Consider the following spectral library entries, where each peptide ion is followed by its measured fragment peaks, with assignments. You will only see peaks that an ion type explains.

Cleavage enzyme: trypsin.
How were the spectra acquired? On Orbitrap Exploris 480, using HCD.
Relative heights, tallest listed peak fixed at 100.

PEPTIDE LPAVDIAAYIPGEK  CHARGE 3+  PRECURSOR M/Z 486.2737
mz[115.09]=3.6 [int(AA-CO)]
mz[129.10]=4.4 [y1-H2O]
mz[130.09]=2.1 [y1-NH3]
mz[136.08]=52.0 [immonium Y]
mz[143.08]=2.5 [int(AA)]
mz[147.11]=3.7 [y1]
mz[155.08]=5.5 [int(PG)]
mz[157.13]=2.3 [int(IA-CO)]
mz[169.10]=3.2 [int(PA)]
mz[183.15]=3.2 [a2]
mz[185.13]=2.8 [int(IA)]
mz[207.11]=4.3 [int(AY-CO)]
mz[211.14]=3.9 [b2]
mz[215.62]=5.8 [y4(2+)]
mz[235.11]=6.3 [int(AY)]
mz[249.16]=7.1 [int(YI-CO)]
mz[258.15]=3.0 [y2-H2O]
mz[268.17]=7.8 [int(PAV)]
mz[277.16]=3.6 [int(YI)]
mz[282.18]=2.1 [b3]
mz[284.12]=13.5 [int(PGE)]
mz[300.16]=3.5 [int(DIA)]
mz[306.15]=2.7 [int(AAY)]
mz[333.18]=6.4 [y3]
mz[371.19]=2.5 [int(DIAA)]
mz[383.19]=14.1 [int(PAVD)]
mz[412.22]=2.5 [y4-H2O]
mz[430.23]=100.0 [y4]
mz[478.27]=2.8 [b5-H2O]
mz[496.27]=24.2 [b5]
mz[543.31]=13.6 [y5]
mz[567.31]=6.7 [int(PAVDIA)]
mz[581.36]=8.1 [a6]
mz[609.36]=18.5 [b6]
mz[680.40]=8.1 [b7]
mz[706.37]=17.5 [y6]
mz[751.43]=10.1 [b8]
mz[777.42]=16.5 [y7]
mz[848.45]=3.6 [y8]
mz[914.50]=3.1 [b9]
Confidence: 99%

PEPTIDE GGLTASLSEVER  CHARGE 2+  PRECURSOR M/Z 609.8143
mz[145.10]=7.6 [int(TA-CO)]
mz[173.09]=8.8 [int(TA)]
mz[175.12]=16.4 [y1]
mz[197.13]=3.7 [int(LT-H2O)]
mz[215.14]=7.8 [int(LT)]
mz[228.13]=17.7 [b3]
mz[287.13]=3.7 [y2-NH3]
mz[304.16]=4.1 [y2]
mz[311.17]=11.0 [b4-H2O]
mz[329.18]=17.3 [b4]
mz[372.22]=5.8 [a5]
mz[382.21]=11.7 [b5-H2O]
mz[400.22]=6.1 [b5]
mz[403.23]=8.4 [y3]
mz[469.24]=4.8 [b6-H2O]
mz[487.25]=5.7 [b6]
mz[532.27]=7.4 [y4]
mz[543.79]=3.7 [y10-H2O(2+)]
mz[552.80]=4.9 [y10(2+)]
mz[600.82]=6.5 [parent-H2O(2+)]
mz[619.30]=43.8 [y5]
mz[732.39]=28.9 [y6]
mz[819.42]=88.2 [y7]
mz[890.46]=63.4 [y8]
mz[973.50]=5.2 [y9-H2O]
mz[991.50]=100.0 [y9]
mz[1104.58]=5.8 [y10]
Confidence: 90%

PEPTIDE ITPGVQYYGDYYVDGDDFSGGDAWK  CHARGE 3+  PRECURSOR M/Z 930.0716
mz[120.08]=15.8 [immonium F]
mz[129.10]=3.6 [y1-H2O]
mz[130.09]=5.3 [y1-NH3]
mz[136.08]=100.0 [immonium Y]
mz[147.11]=10.9 [y1]
mz[155.08]=4.0 [int(PG)]
mz[159.09]=3.4 [immonium W]
mz[173.06]=2.9 [int(GD)]
mz[187.14]=8.9 [a2]
mz[215.10]=4.5 [int(VD)]
mz[215.14]=8.0 [b2]
mz[235.11]=3.0 [int(FS)]
mz[254.15]=6.7 [int(PGV)]
mz[288.08]=4.4 [int(DGD)]
mz[299.14]=3.7 [int(YY-CO)]
mz[327.13]=3.3 [int(YY)]
mz[333.19]=9.4 [y2]
mz[336.12]=6.9 [int(YGD)]
mz[382.21]=11.6 [int(PGVQ)]
mz[403.11]=6.1 [int(DGDD)]
mz[404.23]=8.1 [y3]
mz[468.28]=4.5 [b5]
mz[499.18]=5.8 [int(YYGD)]
mz[519.25]=3.1 [y4]
mz[545.27]=6.9 [int(PGVQY)]
mz[576.28]=4.3 [y5]
mz[596.34]=5.5 [b6]
mz[633.30]=18.2 [y6]
mz[708.34]=5.8 [int(PGVQYY)]
mz[720.33]=33.6 [y7]
mz[759.41]=7.6 [b7]
mz[867.40]=16.5 [y8]
mz[922.46]=7.1 [b8]
mz[982.43]=13.8 [y9]
mz[1094.52]=10.2 [b10]
mz[1097.45]=8.8 [y10]
mz[1154.48]=24.5 [y11]
mz[1239.56]=3.5 [b11-H2O]
mz[1251.49]=6.2 [y12-H2O]
mz[1252.48]=3.5 [y12-NH3]
mz[1257.58]=17.0 [b11]
mz[1269.50]=46.9 [y12]
mz[1350.56]=3.0 [y13-H2O]
mz[1368.57]=14.1 [y13]
mz[1402.64]=3.1 [b12-H2O]
mz[1420.64]=12.5 [b12]
mz[1531.64]=3.7 [y14]
Confidence: 99%

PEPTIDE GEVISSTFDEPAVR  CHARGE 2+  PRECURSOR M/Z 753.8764
mz[159.08]=6.1 [a2]
mz[173.13]=5.5 [int(IS-CO)]
mz[175.12]=11.4 [y1]
mz[183.11]=1.9 [int(IS-H2O)]
mz[185.16]=9.7 [int(VI-CO)]
mz[187.07]=34.4 [b2]
mz[201.12]=7.7 [int(IS)]
mz[213.16]=4.9 [int(VI)]
mz[258.14]=8.8 [a3]
mz[282.18]=2.4 [int(VIS-H2O)]
mz[286.14]=69.0 [b3]
mz[300.19]=2.7 [int(VIS)]
mz[399.23]=7.5 [b4]
mz[442.28]=21.7 [y4]
mz[468.24]=1.9 [b5-H2O]
mz[486.26]=5.7 [b5]
mz[553.31]=2.3 [y5-H2O]
mz[571.32]=17.7 [y5]
mz[686.34]=17.1 [y6]
mz[833.41]=27.9 [y7]
mz[934.46]=25.5 [y8]
mz[1021.49]=42.0 [y9]
mz[1090.51]=5.8 [y10-H2O]
mz[1108.53]=100.0 [y10]
mz[1203.59]=1.9 [y11-H2O]
mz[1221.61]=25.6 [y11]
Confidence: 99%